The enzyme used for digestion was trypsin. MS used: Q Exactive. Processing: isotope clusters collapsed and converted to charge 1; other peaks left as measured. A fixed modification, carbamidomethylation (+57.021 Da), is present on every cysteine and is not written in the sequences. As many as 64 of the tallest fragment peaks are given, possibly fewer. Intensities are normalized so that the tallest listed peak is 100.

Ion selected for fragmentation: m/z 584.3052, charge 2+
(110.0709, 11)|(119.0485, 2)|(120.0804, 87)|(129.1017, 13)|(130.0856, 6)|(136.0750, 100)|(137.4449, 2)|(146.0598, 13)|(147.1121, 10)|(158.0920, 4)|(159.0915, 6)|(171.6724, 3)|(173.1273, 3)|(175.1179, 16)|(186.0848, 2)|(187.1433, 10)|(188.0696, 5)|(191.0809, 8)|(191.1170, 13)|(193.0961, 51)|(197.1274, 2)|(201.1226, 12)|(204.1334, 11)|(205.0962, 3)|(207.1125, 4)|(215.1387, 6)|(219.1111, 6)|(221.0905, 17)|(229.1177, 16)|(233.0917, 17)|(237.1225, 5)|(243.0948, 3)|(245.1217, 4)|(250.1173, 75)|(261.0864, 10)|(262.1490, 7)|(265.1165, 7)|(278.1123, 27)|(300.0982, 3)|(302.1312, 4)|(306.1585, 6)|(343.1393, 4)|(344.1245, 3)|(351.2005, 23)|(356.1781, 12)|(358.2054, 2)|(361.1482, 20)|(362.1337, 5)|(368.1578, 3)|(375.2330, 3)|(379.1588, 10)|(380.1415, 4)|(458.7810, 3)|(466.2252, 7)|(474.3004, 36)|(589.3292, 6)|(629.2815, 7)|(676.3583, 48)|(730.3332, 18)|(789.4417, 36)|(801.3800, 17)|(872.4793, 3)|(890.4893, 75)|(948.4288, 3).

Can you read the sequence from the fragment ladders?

The precursor has m/z 584.3052 and charge 2+, which gives a neutral mass of 1166.596 Da.

In the y series, reading runs from the C-terminus and begins at water plus a proton (19.018):
y1 175.1179: +156.1001 = R
y2 262.1490: +87.0311 = S
y3 375.2330: +113.0840 = L/I
y4 474.3004: +99.0674 = V
y5 589.3292: +115.0288 = D
y6 676.3583: +87.0291 = S
y7 789.4417: +113.0834 = L/I
y8 890.4893: +101.0476 = T
Last y ion to whole peptide (MH+): 277.11 = perhaps N + Y (order unknown)

b-ion series, N-terminus onward, starting at 1.007 (a proton):
b2 278.1123: +277.1050 = perhaps N + Y (order unknown)
b3 379.1588: +101.0465 = T

Sequence with mass gaps: [277.1050 Da]TLSDVLSR. Read L as L or I.

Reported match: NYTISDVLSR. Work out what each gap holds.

The gap of 277.1050 is NY, calculated 277.106.
Total: 1166.593 Da calculated, 1166.596 Da from the precursor.

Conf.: confident, 99%
Identified fragments:
Imm-Y 136.0750
y(1)-NH3 158.0920
int. IS-CO 173.1273
y(1) 175.1179
int. TI-CO 187.1433
int. TI-H2O 197.1274
int. IS 201.1226
int. TI 215.1387
int. YT-CO 237.1225
y(2)-NH3 245.1217
a(2) 250.1173
b(2)-NH3 261.0864
y(2) 262.1490
int. YT 265.1165
b(2) 278.1123
int. SDV 302.1312
y(3)-NH3 358.2054
b(3)-H2O 361.1482
b(3)-NH3 362.1337
y(3) 375.2330
b(3) 379.1588
y(4) 474.3004
y(5) 589.3292
y(6) 676.3583
y(7) 789.4417
y(8)-H2O 872.4793
y(8) 890.4893